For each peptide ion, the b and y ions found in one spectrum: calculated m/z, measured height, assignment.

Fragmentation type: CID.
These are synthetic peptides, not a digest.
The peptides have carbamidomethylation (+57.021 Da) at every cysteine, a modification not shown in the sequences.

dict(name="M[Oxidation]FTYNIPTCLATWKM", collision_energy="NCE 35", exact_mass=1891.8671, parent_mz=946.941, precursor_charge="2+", m_z=[278.153, 295.111, 396.159, 455.220, 464.233, 505.744, 554.270, 559.222, 565.280, 636.317, 673.265, 749.365, 749.401, 786.349, 799.889, 872.415, 873.423, 883.402, 909.432, 984.450, 1010.480, 1107.533, 1144.480, 1220.617, 1257.564, 1328.601, 1334.660, 1429.649, 1497.723, 1598.771, 1615.728, 1745.839], height=[2, 3, 3, 1, 5, 1, 1, 2, 9, 7, 5, 4, 4, 45, 4, 2, 2, 4, 4, 1, 2, 100, 2, 12, 4, 6, 12, 4, 8, 7, 6, 1], label=["y2", "b2", "b3", "y7(2+)", "y3", "y8(2+)", "y9(2+)", "b4", "y4", "y5", "b5", "y12(2+)", "y6", "b6", "y13(2+)", "b14(2+)", "y14(2+)", "b7", "y7", "b8", "y8", "y9", "b9", "y10", "b10", "b11", "y11", "b12", "y12", "y13", "b13", "y14"])

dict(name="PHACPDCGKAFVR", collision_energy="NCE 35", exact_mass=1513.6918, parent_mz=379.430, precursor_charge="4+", m_z=[118.063, 153.582, 175.119, 207.467, 211.132, 226.475, 233.597, 235.119, 246.650, 274.187, 279.818, 282.123, 306.156, 310.698, 318.160, 339.637, 341.809, 350.511, 365.488, 403.855, 414.511, 419.224, 419.652, 421.256, 427.534, 447.534, 448.163, 466.187, 473.220, 476.737, 492.293, 512.210, 525.263, 547.729, 563.240, 605.279, 620.388, 621.263, 640.797, 677.409, 678.266, 837.440, 838.297, 895.319, 952.467, 1023.414], height=[1, 1, 1, 1, 3, 1, 27, 24, 1, 4, 2, 2, 8, 1, 1, 24, 1, 86, 1, 8, 1, 61, 61, 4, 3, 1, 1, 24, 2, 12, 4, 2, 100, 2, 1, 1, 1, 1, 1, 1, 1, 1, 1, 1, 1, 1], label=["b2(2+)", "b3(2+)", "y1", "y5(3+)", "y3(2+)", "y6(3+)", "b4(2+)", "b2", "y4(2+)", "y2", "y7(3+)", "b5(2+)", "b3", "y5(2+)", "y8(3+)", "b6(2+)", "b9(3+)", "y9(3+)", "b10(3+)", "y10(3+)", "b11(3+)", "y7(2+)", "b7(2+)", "y3", "y11(3+)", "b12(3+)", "b8(2+)", "b4", "y12(3+)", "y8(2+)", "y4", "b9(2+)", "y9(2+)", "b10(2+)", "b5", "y10(2+)", "y5", "b11(2+)", "y11(2+)", "y6", "b6", "y7", "b7", "b8", "y8", "b9"])

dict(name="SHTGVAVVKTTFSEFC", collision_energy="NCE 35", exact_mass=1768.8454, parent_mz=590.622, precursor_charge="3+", m_z=[179.048, 192.087, 225.098, 277.140, 326.117, 326.146, 376.208, 383.167, 440.256, 455.159, 482.236, 510.229, 541.304, 542.192, 553.273, 559.763, 609.297, 614.838, 652.341, 658.354, 689.260, 694.350, 722.861, 722.875, 751.410, 773.385, 790.308, 796.409, 879.505, 891.355, 980.552, 1019.450, 1118.519, 1444.714, 1444.743], height=[8, 1, 1, 1, 20, 20, 1, 1, 4, 2, 1, 1, 6, 16, 2, 2, 1, 14, 3, 4, 4, 1, 50, 50, 7, 1, 1, 100, 1, 4, 1, 1, 1, 1, 1], label=["y1", "b4(2+)", "b2", "b6(2+)", "y2", "b3", "b8(2+)", "b4", "b9(2+)", "y3", "b5", "y8(2+)", "b11(2+)", "y4", "b6", "y9(2+)", "y10(2+)", "b12(2+)", "b7", "b13(2+)", "y5", "y12(2+)", "y13(2+)", "b14(2+)", "b8", "y14(2+)", "y6", "b15(2+)", "b9", "y7", "b10", "y8", "y9", "y13", "b14"])

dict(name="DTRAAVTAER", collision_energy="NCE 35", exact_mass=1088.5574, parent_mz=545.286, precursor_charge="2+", m_z=[175.119, 217.082, 258.132, 288.161, 304.162, 358.190, 359.198, 373.183, 375.199, 437.249, 444.220, 458.230, 476.246, 487.773, 515.257, 575.315, 614.326, 646.352, 715.373, 717.389, 786.410, 873.490, 915.453, 974.538], height=[1, 1, 1, 1, 1, 1, 1, 1, 1, 1, 1, 1, 1, 100, 1, 1, 1, 2, 1, 4, 1, 1, 2, 1], label=["y1", "b2", "b5(2+)", "y5(2+)", "y2", "b7(2+)", "y7(2+)", "b3", "y3", "y8(2+)", "b4", "b9(2+)", "y4", "y9(2+)", "b5", "y5", "b6", "y6", "b7", "y7", "b8", "y8", "b9", "y9"])

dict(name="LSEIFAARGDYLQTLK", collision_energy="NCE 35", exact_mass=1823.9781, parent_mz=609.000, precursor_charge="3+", m_z=[201.123, 260.197, 330.166, 361.245, 383.229, 440.742, 443.250, 444.751, 469.253, 473.261, 489.303, 530.775, 547.304, 582.822, 590.318, 618.341, 661.356, 668.848, 691.875, 732.393, 732.878, 748.417, 765.451, 783.402, 812.938, 839.944, 856.454, 880.477, 888.494, 937.499, 945.515, 1060.542, 1093.600, 1223.605, 1336.690], height=[4, 1, 7, 1, 1, 1, 8, 4, 1, 1, 2, 4, 6, 11, 6, 20, 1, 1, 77, 1, 1, 43, 3, 3, 100, 1, 45, 1, 1, 4, 1, 1, 1, 1, 1], label=["b2", "y2", "b3", "y3", "y6(2+)", "y7(2+)", "b4", "b8(2+)", "y8(2+)", "b9(2+)", "y4", "b10(2+)", "y9(2+)", "y10(2+)", "b5", "y11(2+)", "b6", "b12(2+)", "y12(2+)", "b7", "b13(2+)", "y13(2+)", "y6", "b14(2+)", "y14(2+)", "b15(2+)", "y15(2+)", "y7", "b8", "y8", "b9", "b10", "y9", "b11", "b12"])

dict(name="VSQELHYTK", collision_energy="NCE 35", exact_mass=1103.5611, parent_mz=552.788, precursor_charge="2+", m_z=[187.108, 248.160, 274.645, 315.166, 331.187, 411.224, 429.211, 444.209, 459.738, 503.254, 548.283, 557.293, 661.367, 694.352, 790.409, 857.415, 918.468, 958.463, 1005.500], height=[5, 12, 1, 2, 1, 40, 1, 10, 43, 100, 4, 1, 32, 31, 45, 19, 33, 20, 14], label=["b2", "y2", "y4(2+)", "b3", "y5(2+)", "y3", "b7(2+)", "b4", "y7(2+)", "y8(2+)", "y4", "b5", "y5", "b6", "y6", "b7", "y7", "b8", "y8"])

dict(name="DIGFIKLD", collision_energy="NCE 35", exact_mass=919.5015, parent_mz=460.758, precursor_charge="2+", m_z=[134.045, 229.118, 247.129, 286.140, 318.192, 337.697, 346.703, 375.224, 394.239, 403.245, 433.208, 488.308, 546.292, 635.376, 674.387, 692.398, 787.471, 805.482], height=[1, 29, 3, 5, 1, 1, 1, 7, 1, 1, 15, 28, 6, 7, 3, 100, 6, 1], label=["y1", "b2", "y2", "b3", "y5(2+)", "b6(2+)", "y6(2+)", "y3", "b7(2+)", "y7(2+)", "b4", "y4", "b5", "y5", "b6", "y6", "b7", "y7"])

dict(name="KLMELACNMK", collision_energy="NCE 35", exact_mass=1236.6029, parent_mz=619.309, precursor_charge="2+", m_z=[242.186, 278.153, 308.180, 312.136, 368.678, 373.227, 392.196, 433.199, 480.736, 502.269, 546.256, 552.227, 555.261, 623.264, 686.391, 736.348, 846.421, 865.391, 960.464, 996.431, 1091.505, 1109.515], height=[8, 5, 3, 7, 1, 6, 7, 2, 2, 10, 7, 22, 8, 8, 9, 39, 6, 34, 10, 100, 25, 64], label=["b2", "y2", "b5(2+)", "y5(2+)", "y6(2+)", "b3", "y3", "y7(2+)", "b8(2+)", "b4", "b9(2+)", "y4", "y9(2+)", "y5", "b6", "y6", "b7", "y7", "b8", "y8", "b9", "y9"])

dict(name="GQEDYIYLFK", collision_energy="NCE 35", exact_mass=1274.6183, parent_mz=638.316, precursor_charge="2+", m_z=[186.087, 294.181, 315.130, 342.210, 407.265, 423.742, 430.157, 481.255, 545.776, 570.329, 593.220, 683.413, 706.304, 846.476, 869.368, 961.503, 982.452, 1090.546, 1129.520, 1218.604], height=[9, 19, 10, 1, 20, 1, 7, 1, 2, 53, 13, 27, 25, 26, 11, 46, 19, 100, 15, 1], label=["b2", "y2", "b3", "y5(2+)", "y3", "y6(2+)", "b4", "y7(2+)", "y8(2+)", "y4", "b5", "y5", "b6", "y6", "b7", "y7", "b8", "y8", "b9", "y9"])

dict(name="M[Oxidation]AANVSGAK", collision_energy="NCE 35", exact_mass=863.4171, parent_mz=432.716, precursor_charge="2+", m_z=[147.113, 181.605, 218.150, 219.080, 231.140, 275.171, 288.161, 290.117, 323.680, 359.198, 362.203, 404.160, 461.272, 503.228, 575.315, 590.260, 646.352, 647.282, 717.389, 718.319], height=[5, 1, 2, 44, 1, 14, 1, 18, 3, 4, 39, 11, 17, 8, 59, 3, 100, 38, 16, 8], label=["y1", "y4(2+)", "y2", "b2", "y5(2+)", "y3", "y6(2+)", "b3", "y7(2+)", "y8(2+)", "y4", "b4", "y5", "b5", "y6", "b6", "y7", "b7", "y8", "b8"])